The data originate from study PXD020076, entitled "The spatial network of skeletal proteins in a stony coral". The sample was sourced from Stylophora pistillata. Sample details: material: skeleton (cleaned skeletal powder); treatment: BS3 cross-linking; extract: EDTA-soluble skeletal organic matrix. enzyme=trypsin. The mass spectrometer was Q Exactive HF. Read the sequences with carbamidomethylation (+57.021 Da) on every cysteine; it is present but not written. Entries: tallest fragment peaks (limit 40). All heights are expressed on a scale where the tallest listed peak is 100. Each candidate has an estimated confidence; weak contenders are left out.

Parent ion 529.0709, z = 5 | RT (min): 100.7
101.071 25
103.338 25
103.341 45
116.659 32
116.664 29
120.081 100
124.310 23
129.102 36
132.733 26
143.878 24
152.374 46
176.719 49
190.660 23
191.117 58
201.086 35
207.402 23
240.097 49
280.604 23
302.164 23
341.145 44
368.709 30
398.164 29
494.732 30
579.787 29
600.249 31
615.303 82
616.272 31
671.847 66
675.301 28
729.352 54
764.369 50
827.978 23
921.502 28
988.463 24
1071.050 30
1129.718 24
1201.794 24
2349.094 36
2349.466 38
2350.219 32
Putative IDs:
#1 AFGPGADILQQAELAVASHSDCVKR with an M+1 precursor: probable, 90%
Modifications: only the fixed ones | Chemical formula: C113H182N34O37S | Bond coverage: 7 of 24 | Source protein: Transmembrane protease serine 9 (TMPRSS9, A0A2B4SA38) | Protein's organism: Stylophora pistillata | Order taken from the database: A1-D7, L9-E13, V16-A17, S18-H19, S20-R25
Fragment annotation:
immonium Q	101.071
immonium F	120.081
a2	191.117
internal PGAD	341.145
y8 2+	494.732
y10 2+	579.787
y11 2+	615.303
b7	616.272
y12 2+	671.847
b8	729.352
y6	764.369
y8	988.463